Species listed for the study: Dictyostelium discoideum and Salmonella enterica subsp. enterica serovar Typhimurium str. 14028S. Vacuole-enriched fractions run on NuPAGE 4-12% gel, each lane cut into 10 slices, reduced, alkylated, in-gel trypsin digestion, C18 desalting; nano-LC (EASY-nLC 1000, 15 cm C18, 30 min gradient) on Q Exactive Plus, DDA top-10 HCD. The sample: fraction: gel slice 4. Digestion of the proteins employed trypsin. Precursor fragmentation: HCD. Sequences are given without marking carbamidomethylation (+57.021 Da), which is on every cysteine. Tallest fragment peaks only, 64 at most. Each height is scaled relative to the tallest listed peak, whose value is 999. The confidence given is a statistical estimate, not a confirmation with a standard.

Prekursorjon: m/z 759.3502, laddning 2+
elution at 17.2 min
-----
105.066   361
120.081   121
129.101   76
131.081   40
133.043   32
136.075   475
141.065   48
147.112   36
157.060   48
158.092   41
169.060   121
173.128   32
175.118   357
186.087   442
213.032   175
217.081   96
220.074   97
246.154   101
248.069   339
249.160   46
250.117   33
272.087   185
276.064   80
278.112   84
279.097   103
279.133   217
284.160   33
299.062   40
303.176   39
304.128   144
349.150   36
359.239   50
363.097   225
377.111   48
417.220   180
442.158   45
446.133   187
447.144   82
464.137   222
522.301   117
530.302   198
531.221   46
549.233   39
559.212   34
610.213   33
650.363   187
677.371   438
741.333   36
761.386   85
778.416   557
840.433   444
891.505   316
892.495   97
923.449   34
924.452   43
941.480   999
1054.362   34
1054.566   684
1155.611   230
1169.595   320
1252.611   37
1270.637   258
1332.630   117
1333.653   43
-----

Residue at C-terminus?
Arginine, written R.

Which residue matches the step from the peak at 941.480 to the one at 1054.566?
The residue matching the gap of 113.086 is leucine or isoleucine (L/I), residue mass 113.084.

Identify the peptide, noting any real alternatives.
SCDTLTYFLNQR
Confidence: 0.90

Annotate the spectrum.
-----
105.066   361 ?
120.081   121 Imm-F
129.101   76 ?
131.081   40 ?
133.043   32 Imm-C(cam)
136.075   475 Imm-Y
141.065   48 ?
147.112   36 ?
157.060   48 ?
158.092   41 y1-NH3
169.060   121 ?
173.128   32 ?
175.118   357 y1
186.087   442 ?
213.032   175 ?
217.081   96 internal DT
220.074   97 a2
246.154   101 ?
248.069   339 b2
249.160   46 ?
250.117   33 ?
272.087   185 ?
276.064   80 internal CD
278.112   84 ?
279.097   103 ?
279.133   217 ?
284.160   33 ?
299.062   40 ?
303.176   39 y2
304.128   144 ?
349.150   36 ?
359.239   50 ?
363.097   225 b3
377.111   48 internal CDT
417.220   180 y3
442.158   45 ?
446.133   187 b4-H2O
447.144   82 ?
464.137   222 ?
522.301   117 ?
530.302   198 y4
531.221   46 ?
549.233   39 ?
559.212   34 b5-H2O
610.213   33 ?
650.363   187 ?
677.371   438 y5
741.333   36 ?
761.386   85 ?
778.416   557 ?
840.433   444 y6
891.505   316 ?
892.495   97 ?
923.449   34 ?
924.452   43 y7-NH3
941.480   999 y7
1054.362   34 ?
1054.566   684 y8
1155.611   230 y9
1169.595   320 ?
1252.611   37 ?
1270.637   258 y10
1332.630   117 ?
1333.653   43 ?
-----